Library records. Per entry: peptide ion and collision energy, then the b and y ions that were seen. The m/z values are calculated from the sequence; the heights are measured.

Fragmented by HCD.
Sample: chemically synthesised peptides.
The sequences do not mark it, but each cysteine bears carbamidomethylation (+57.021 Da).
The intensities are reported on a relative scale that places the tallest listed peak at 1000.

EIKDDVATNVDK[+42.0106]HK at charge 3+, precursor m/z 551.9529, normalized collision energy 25
147.113 | 120 <y1>
227.642 | 50 <y3^2>
243.134 | 90 <b2>
284.172 | 90 <y2>
285.156 | 50 <y4^2>
334.690 | 140 <y5^2>
391.711 | 320 <y6^2>
436.722 | 40 <b8^2>
442.235 | 690 <y7^2>
454.277 | 130 <y3>
477.754 | 190 <y8^2>
493.743 | 30 <b9^2>
527.288 | 140 <y9^2>
569.304 | 1000 <y4>
601.283 | 40 <b5>
642.315 | 410 <y11^2>
668.373 | 420 <y5>
700.351 | 210 <b6>
706.362 | 960 <y12^2>
754.373 | 160 <b13^2>
771.388 | 250 <b7>
782.416 | 660 <y6>
872.436 | 40 <b8>
883.463 | 330 <y7>
954.500 | 40 <y8>
986.479 | 120 <b9>

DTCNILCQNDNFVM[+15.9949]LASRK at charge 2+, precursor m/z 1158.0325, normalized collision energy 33
217.082 | 80 <b2>
303.214 | 80 <y2>
377.113 | 190 <b3>
390.246 | 400 <y3>
461.283 | 360 <y4>
491.155 | 630 <b4>
574.367 | 230 <y5>
604.240 | 1000 <b5>
717.324 | 140 <b6>
721.403 | 300 <y6>
820.471 | 100 <y7>
856.416 | 70 <y14^2>
967.539 | 70 <y8>
1081.582 | 260 <y9>
1100.519 | 100 <y18^2>
1196.609 | 100 <y10>
1310.652 | 200 <y11>
1438.711 | 70 <y12>
1598.741 | 120 <y13>

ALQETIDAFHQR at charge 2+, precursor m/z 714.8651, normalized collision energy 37
175.119 | 470 <y1>
185.128 | 290 <b2>
303.178 | 210 <y2>
313.187 | 150 <b3>
387.188 | 30 <y6^2>
440.236 | 280 <y3>
442.230 | 40 <b4>
543.277 | 30 <b5>
587.305 | 250 <y4>
658.342 | 1000 <y5>
773.369 | 670 <y6>
886.453 | 310 <y7>
987.501 | 550 <y8>
1116.543 | 410 <y9>
1244.602 | 140 <y10>

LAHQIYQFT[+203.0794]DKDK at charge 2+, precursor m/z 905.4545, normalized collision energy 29
262.140 | 270 <y2>
322.187 | 1000 <b3>
390.235 | 410 <y3>
450.246 | 880 <b4>
505.262 | 200 <y4>
563.330 | 780 <b5>
726.393 | 190 <b6>
813.394 | 90 <y11^2>
854.452 | 250 <b7>
1001.520 | 110 <b8>
1084.516 | 70 <y7>
1247.579 | 100 <y8>
1360.663 | 90 <y9>

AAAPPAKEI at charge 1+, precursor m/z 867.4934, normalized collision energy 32
214.119 | 30 <b3>
311.171 | 50 <b4>
389.239 | 40 <y3>
408.224 | 60 <b5>
479.261 | 30 <b6>
557.329 | 90 <y5>
607.356 | 20 <b7>
654.382 | 1000 <y6>
725.419 | 70 <y7>
736.399 | 80 <b8>

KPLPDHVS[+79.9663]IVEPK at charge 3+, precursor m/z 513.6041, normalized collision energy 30
147.113 | 90 <y1>
187.108 | 10 <y3^2>
226.155 | 180 <b2>
244.166 | 1000 <y2>
339.239 | 70 <b3>
344.692 | 140 <b6^2>
373.208 | 80 <y3>
394.227 | 60 <b7^2>
426.217 | 10 <y7^2>
472.277 | 60 <y4>
477.726 | 30 <b8^2>
494.747 | 40 <y8^2>
551.319 | 60 <b5>
583.802 | 110 <b10^2>
585.361 | 80 <y5>
600.787 | 450 <y10^2>
648.323 | 130 <b11^2>
688.378 | 150 <b6>
696.850 | 50 <b12^2>
705.855 | 300 <y12^2>
752.359 | 90 <y6>
787.446 | 30 <b7>
851.427 | 10 <y7>
988.486 | 10 <y8>
1200.566 | 60 <y10>

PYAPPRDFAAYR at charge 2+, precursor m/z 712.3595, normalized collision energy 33
175.119 | 949 <y1>
261.123 | 1000 <b2>
332.160 | 654 <b3>
338.182 | 77 <y2>
399.201 | 13 <b7^2>
409.219 | 51 <y3>
429.213 | 77 <b4>
480.257 | 51 <y4>
498.257 | 38 <y8^2>
508.253 | 51 <b9^2>
526.266 | 51 <b5>
543.772 | 51 <b10^2>
546.783 | 833 <y9^2>
582.301 | 308 <y10^2>
625.304 | 13 <b11^2>
627.325 | 910 <y5>
663.833 | 128 <y11^2>
682.367 | 103 <b6>
742.352 | 179 <y6>
797.394 | 667 <b7>
944.462 | 26 <b8>
995.506 | 38 <y8>
1015.500 | 115 <b9>
1086.537 | 282 <b10>
1092.558 | 77 <y9>
1163.596 | 38 <y10>
1249.600 | 346 <b11>

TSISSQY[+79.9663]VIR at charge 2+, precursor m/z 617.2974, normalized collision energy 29
175.119 | 60 <y1>
189.087 | 140 <b2>
288.203 | 40 <y2>
302.171 | 30 <b3>
379.683 | 10 <y5^2>
387.271 | 30 <y3>
389.203 | 40 <b4>
423.199 | 60 <y6^2>
466.716 | 50 <y7^2>
523.258 | 100 <y8^2>
630.301 | 110 <y4>
758.360 | 90 <y5>
845.392 | 390 <y6>
932.424 | 1000 <y7>
1045.508 | 160 <y8>
1132.540 | 20 <y9>

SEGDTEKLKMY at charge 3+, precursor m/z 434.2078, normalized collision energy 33
182.081 | 1000 <y1>
217.082 | 630 <b2>
274.103 | 230 <b3>
313.122 | 560 <y2>
341.701 | 40 <y5^2>
406.223 | 50 <y6^2>
441.217 | 380 <y3>
456.747 | 390 <y7^2>
514.260 | 140 <y8^2>
542.771 | 570 <y9^2>
554.301 | 210 <y4>
607.292 | 70 <y10^2>
682.396 | 350 <y5>
811.438 | 110 <y6>
860.400 | 10 <b8>
912.486 | 70 <y7>

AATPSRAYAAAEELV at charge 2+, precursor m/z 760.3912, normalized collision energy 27
118.086 | 90 <y1>
143.081 | 110 <b2>
231.170 | 580 <y2>
244.129 | 250 <b3>
360.213 | 100 <y3>
445.230 | 100 <b9^2>
480.749 | 340 <b10^2>
489.255 | 60 <y4>
516.267 | 510 <b11^2>
560.293 | 50 <y5>
580.788 | 880 <b12^2>
584.315 | 50 <b6>
638.830 | 60 <y12^2>
645.310 | 830 <b13^2>
655.352 | 70 <b7>
701.852 | 90 <b14^2>
702.367 | 70 <y7>
818.416 | 240 <b8>
889.453 | 360 <b9>
960.490 | 550 <b10>
1031.527 | 580 <b11>
1160.569 | 470 <b12>
1276.653 | 70 <y12>
1289.612 | 1000 <b13>
1402.696 | 40 <b14>

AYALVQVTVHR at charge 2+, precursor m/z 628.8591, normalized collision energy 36
175.119 | 230 <y1>
235.108 | 920 <b2>
306.145 | 1000 <b3>
312.178 | 130 <y2>
370.214 | 30 <y6^2>
411.246 | 100 <y3>
419.229 | 120 <b4>
419.748 | 40 <y7^2>
476.290 | 20 <y8^2>
511.809 | 20 <y9^2>
512.294 | 290 <y4>
518.297 | 30 <b5>
593.341 | 10 <y10^2>
611.362 | 360 <y5>
739.421 | 770 <y6>
838.489 | 640 <y7>
951.573 | 220 <y8>
1022.611 | 240 <y9>

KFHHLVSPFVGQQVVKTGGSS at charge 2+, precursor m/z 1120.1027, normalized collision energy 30
408.173 | 105 <y5>
413.230 | 474 <b3>
536.267 | 1000 <y6>
550.288 | 474 <b4>
635.336 | 421 <y7>
663.373 | 631 <b5>
689.375 | 158 <b12^2>
739.386 | 105 <y15^2>
753.404 | 631 <b13^2>
762.441 | 790 <b6>
802.938 | 684 <b14^2>
849.473 | 631 <b7>
852.473 | 579 <b15^2>
862.463 | 105 <y9>
913.992 | 158 <y18^2>
916.520 | 263 <b16^2>
946.526 | 53 <b8>
967.044 | 368 <b17^2>
982.521 | 474 <y19^2>
995.555 | 211 <b18^2>
1024.065 | 211 <b19^2>
1047.543 | 263 <y11>
1056.055 | 105 <y20^2>
1067.581 | 316 <b20^2>
1093.594 | 158 <b9>
1192.663 | 316 <b10>
1377.743 | 105 <b12>
1390.733 | 211 <y14>
1477.765 | 158 <y15>

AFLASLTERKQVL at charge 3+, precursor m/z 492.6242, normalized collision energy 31
132.102 | 890 <y1>
219.113 | 420 <b2>
231.170 | 1000 <y2>
332.197 | 80 <b3>
359.229 | 350 <y3>
403.234 | 350 <b4>
487.324 | 10 <y4>
490.266 | 140 <b5>
493.803 | 90 <y8^2>
537.319 | 410 <y9^2>
572.838 | 880 <y10^2>
603.350 | 410 <b6>
623.351 | 10 <b11^2>
629.380 | 1000 <y11^2>
643.425 | 50 <y5>
702.914 | 100 <y12^2>
704.398 | 440 <b7>
772.468 | 80 <y6>
833.440 | 240 <b8>
873.515 | 160 <y7>
986.599 | 90 <y8>
989.541 | 300 <b9>
1073.631 | 90 <y9>
1144.668 | 40 <y10>

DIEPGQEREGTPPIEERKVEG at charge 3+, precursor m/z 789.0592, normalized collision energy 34
205.082 | 20 <y2>
229.118 | 420 <b2>
294.677 | 10 <y5^2>
358.161 | 60 <b3>
432.245 | 10 <y4>
528.788 | 190 <y9^2>
577.314 | 450 <y10^2>
588.346 | 50 <y5>
717.389 | 130 <y6>
798.921 | 50 <y14^2>
846.432 | 120 <y7>
863.442 | 30 <y15^2>
927.471 | 20 <y16^2>
955.982 | 110 <y17^2>
959.516 | 70 <y8>
967.466 | 50 <b17^2>
1004.508 | 1000 <y18^2>
1056.568 | 240 <y9>
1069.030 | 130 <y19^2>
1153.621 | 110 <y10>
1212.549 | 50 <b11>
1311.690 | 10 <y12>